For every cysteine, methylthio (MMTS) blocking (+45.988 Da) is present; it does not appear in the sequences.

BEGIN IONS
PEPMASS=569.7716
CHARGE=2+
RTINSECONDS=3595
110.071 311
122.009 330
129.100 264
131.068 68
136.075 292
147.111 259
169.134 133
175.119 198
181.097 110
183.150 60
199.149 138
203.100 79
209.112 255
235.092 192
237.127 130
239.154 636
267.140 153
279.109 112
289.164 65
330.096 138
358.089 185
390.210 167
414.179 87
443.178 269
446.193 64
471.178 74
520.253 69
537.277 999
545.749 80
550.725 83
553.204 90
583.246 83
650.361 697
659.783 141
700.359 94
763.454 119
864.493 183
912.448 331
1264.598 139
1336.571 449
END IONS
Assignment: EPCLIFTNR (confident)
Modified residues: only the fixed ones
Molecular formula: C49H79N13O14S2
Backbone bonds with an ion: 7 of 8
Measured neutral mass: 1137.529 Da
Residues the ladder does not order: E1-P2
What each peak is:
175.119 → y1
289.164 → y2
358.089 → b3-H2O
390.210 → y3
471.178 → b4-H2O
520.253 → y4-NH3
537.277 → y4
650.361 → y5
763.454 → y6
912.448 → y7

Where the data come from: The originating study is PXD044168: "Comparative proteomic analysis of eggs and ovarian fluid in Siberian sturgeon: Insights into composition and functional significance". Sampled organism(s): Acipenser baerii. Proteolytic enzyme: trypsin. Tandem mass spectra were obtained on Orbitrap Exploris 480.